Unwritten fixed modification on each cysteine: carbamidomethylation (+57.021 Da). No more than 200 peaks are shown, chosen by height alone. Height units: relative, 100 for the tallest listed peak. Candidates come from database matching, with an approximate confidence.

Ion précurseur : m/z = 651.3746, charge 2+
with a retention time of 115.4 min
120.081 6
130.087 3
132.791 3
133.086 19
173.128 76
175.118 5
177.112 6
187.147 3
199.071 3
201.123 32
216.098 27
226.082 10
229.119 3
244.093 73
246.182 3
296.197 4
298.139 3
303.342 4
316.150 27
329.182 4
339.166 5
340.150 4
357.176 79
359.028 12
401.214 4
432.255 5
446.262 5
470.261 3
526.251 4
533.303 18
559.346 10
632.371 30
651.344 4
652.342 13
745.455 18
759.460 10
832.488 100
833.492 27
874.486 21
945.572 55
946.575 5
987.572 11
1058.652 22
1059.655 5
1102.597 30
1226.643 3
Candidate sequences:
1) NELISIVTSLGR (prob. 0.99)
Modifications: none; Explained intensity: 61%; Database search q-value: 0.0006; Source protein: Hemicentin-1 (HMCN1, A0A2B4SKM3); Protein positions: 704-715; Taxon: Stylophora pistillata; Neutral mass: 1300.735 Da; Residues whose order the peaks leave open: N1-E2, S9-G11
Peak identities:
832.488  y8
357.176  b3
244.093  b2
945.572  y9
632.371  y6
833.492  y8 isotope
216.098  a2
1058.652  y10
745.455  y7
533.303  y5
226.082  b2-H2O
339.166  b3-H2O
1059.655  y10 isotope
432.255  y4
946.575  y9 isotope
175.118  y1
340.150  b3-NH3
329.182  a3
470.261  b4
Likely also present: SLDLDSIIAEVK, 2+, precursor 651.86. Ions: b2 201.123, y2 246.182, b3 316.150, y4 446.262, y5 559.346, y7 759.460, y8 874.486, y9 987.572, y10 1102.597

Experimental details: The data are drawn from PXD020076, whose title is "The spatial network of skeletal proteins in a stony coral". The analysed material came from Stylophora pistillata. Conditions of this sample: material: skeleton (cleaned skeletal powder); treatment: BS3 cross-linking; extract: EDTA-soluble skeletal organic matrix. Proteolysis: trypsin. For these measurements the instrument was Q Exactive HF.